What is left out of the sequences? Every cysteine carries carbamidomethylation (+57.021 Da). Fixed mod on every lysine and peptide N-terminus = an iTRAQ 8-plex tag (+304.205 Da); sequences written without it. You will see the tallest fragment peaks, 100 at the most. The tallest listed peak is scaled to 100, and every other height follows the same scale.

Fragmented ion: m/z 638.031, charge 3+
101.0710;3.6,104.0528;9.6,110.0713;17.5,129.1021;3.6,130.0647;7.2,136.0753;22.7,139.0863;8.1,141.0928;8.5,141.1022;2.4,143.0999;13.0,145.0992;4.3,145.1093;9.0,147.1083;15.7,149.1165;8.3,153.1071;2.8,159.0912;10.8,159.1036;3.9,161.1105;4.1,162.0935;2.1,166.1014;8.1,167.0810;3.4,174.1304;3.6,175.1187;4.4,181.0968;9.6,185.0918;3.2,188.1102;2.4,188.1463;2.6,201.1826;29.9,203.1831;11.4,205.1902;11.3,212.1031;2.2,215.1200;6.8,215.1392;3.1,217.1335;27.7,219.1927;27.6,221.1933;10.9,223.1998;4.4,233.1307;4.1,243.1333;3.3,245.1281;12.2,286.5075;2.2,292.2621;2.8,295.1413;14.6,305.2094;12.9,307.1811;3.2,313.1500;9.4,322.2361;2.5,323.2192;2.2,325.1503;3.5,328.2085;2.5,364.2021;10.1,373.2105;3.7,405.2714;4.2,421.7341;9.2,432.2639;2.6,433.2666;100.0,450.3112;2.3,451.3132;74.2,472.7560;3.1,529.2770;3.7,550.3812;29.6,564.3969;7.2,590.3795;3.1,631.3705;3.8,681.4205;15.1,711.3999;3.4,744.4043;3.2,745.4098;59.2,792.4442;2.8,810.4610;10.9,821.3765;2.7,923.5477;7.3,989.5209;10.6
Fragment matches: 451.3132 = y1 +K | 550.3812 = y2 +V | 681.4205 = y3 +M | 810.4610 = y4 +E | 923.5477 = y5 +L | 433.2666 = b1 +Q | 631.3705 = b3 +PT | 745.4098 = b4 +N | 989.5209 = b6 +PF | 792.4442 = y4-H2O | 405.2714 = a1 | 212.1031 = NP internal | 217.1335 = PF-CO internal | 243.1333 = LE internal | 245.1281 = PF internal | 313.1500 = PTN internal | 101.0710 = imm(Q) | 104.0528 = imm(M) | 305.2094 = cleaved tag
Proposed sequence: QPTNPFLEMVK
Confidence in the match: 99%
Modifications: only the fixed ones
Formula: C73[13C]14H142N20[15N]2O23S
Share of listed intensity explained: 51%
Residues whose order the peaks leave open: P2-T3, P5-F6

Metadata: Cleaved with trypsin. MS/MS acquired on Q Exactive.